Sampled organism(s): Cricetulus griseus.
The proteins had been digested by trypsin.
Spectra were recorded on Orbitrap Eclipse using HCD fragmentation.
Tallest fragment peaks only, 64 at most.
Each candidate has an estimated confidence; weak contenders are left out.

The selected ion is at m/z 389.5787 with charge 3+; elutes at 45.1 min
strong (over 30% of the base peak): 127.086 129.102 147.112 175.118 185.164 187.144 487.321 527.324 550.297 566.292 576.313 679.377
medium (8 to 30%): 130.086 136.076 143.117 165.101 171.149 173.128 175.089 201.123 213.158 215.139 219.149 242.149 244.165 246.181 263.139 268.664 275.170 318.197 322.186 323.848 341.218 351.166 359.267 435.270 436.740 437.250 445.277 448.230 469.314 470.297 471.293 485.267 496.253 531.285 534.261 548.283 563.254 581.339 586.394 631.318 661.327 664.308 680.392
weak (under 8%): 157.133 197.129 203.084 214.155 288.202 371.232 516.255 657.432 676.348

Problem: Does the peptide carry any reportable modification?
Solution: No reportable modification.

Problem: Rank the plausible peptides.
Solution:
1. IKGPNAVQLVK [very high]

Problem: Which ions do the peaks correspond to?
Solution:
147.112 y1
246.181 y2
359.267 y3
487.321 y4
244.165 y4^2+
586.394 y5
657.432 y6
527.324 y10^2+
581.339 b6
129.102 y1-H2O
130.086 y1-NH3
469.314 y4-H2O
470.297 y4-NH3

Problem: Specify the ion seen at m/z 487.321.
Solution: The peak at m/z 487.321 belongs to y4, i.e. the last 4 residues (QLVK), charge 1+.

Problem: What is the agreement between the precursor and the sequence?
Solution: Calculation gives m/z 389.5800, hence an error of -3.4 ppm.

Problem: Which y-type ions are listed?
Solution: y1, y2, y3, y4, y5, y6 and y10.